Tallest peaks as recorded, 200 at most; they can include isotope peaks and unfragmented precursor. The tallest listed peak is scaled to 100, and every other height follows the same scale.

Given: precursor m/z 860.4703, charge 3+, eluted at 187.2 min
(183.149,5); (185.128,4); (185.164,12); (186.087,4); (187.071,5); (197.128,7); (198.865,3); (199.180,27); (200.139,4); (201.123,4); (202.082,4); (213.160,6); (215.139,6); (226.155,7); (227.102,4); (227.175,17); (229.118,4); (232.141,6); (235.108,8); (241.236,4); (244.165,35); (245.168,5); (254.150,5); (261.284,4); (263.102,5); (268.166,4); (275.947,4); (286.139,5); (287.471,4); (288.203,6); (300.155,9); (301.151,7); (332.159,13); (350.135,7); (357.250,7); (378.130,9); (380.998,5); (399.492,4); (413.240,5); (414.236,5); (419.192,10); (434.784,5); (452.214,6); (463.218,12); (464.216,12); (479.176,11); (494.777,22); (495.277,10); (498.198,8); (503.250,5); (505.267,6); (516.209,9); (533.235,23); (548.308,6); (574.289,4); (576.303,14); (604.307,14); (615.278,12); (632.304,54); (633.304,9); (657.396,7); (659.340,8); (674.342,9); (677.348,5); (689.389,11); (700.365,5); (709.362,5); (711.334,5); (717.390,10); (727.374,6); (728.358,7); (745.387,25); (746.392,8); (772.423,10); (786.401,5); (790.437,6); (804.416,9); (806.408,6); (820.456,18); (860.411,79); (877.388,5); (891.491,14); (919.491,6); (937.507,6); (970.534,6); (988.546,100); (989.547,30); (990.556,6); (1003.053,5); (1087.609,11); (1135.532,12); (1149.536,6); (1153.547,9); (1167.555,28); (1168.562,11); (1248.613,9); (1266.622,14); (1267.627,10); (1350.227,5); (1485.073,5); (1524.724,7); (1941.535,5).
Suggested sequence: ILYDALTFDDVLLVPAYSNVLPK 99%
Precursor error: -1.7 ppm
Share of listed intensity explained: 64%
Bonds covered: 15 of 22
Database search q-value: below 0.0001
From protein: Inosine-5'-monophosphate dehydrogenase (guaB, Q8KCW4)
Organism: Chlorobaculum tepidum
Order not fixed by the main ion series: Y3-D4, S18-V20, P22-K23
Marked peaks: [(185.128, "internal-AL"), (185.164, "internal-VL-28"), (187.071, "internal-DA"), (197.128, "internal-VP"), (199.180, "a(2)"), (202.082, "internal-SN"), (213.160, "internal-VL"), (215.139, "internal-LT"), (226.155, "y(2)-18"), (227.175, "b(2)"), (235.108, "internal-AY"), (244.165, "y(2)"), (245.168, "y(2) M+1"), (263.102, "internal-FD"), (268.166, "internal-VPA"), (300.155, "internal-DAL"), (301.151, "internal-SNV"), (332.159, "internal-PAY"), (350.135, "internal-YDA"), (357.250, "y(3)"), (378.130, "internal-FDD"), (414.236, "internal-SNVL"), (419.192, "internal-PAYS"), (463.218, "internal-LYDA"), (464.216, "internal-YSNV"), (479.176, "internal-TFDD"), (494.777, "y(9)^2"), (495.277, "y(9)^2 M+1"), (505.267, "b(4)"), (533.235, "internal-PAYSN"), (548.308, "a(5)"), (576.303, "b(5)"), (632.304, "internal-PAYSNV"), (633.304, "internal-PAYSNV M+1"), (657.396, "y(6)"), (689.389, "b(6)"), (772.423, "b(7)-18"), (790.437, "b(7)"), (820.456, "y(7)"), (891.491, "y(8)"), (919.491, "b(8)-18"), (937.507, "b(8)"), (970.534, "y(9)-18"), (988.546, "y(9)"), (989.547, "y(9) M+1"), (990.556, "y(9) M+2"), (1087.609, "y(10)"), (1149.536, "b(10)-18"), (1167.555, "b(10)"), (1168.562, "b(10) M+1"), (1248.613, "b(11)-18"), (1266.622, "b(11)"), (1267.627, "b(11) M+1")]

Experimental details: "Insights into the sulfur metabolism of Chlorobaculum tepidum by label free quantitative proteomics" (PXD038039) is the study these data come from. This one is from Chlorobaculum tepidum TLS. Label-free proteomics of the green sulfur bacterium Chlorobaculum tepidum at different metabolic states: sulfur production (10 h), start (20 h) and end (40 h) of sulfur consumption after incubation. Whole cell lysates and purified extracellular sulfur globules were analysed. Recorded for this sample: material: whole cell lysate; time: 20 hours post incubation. Digested with trypsin. Fragmented by HCD.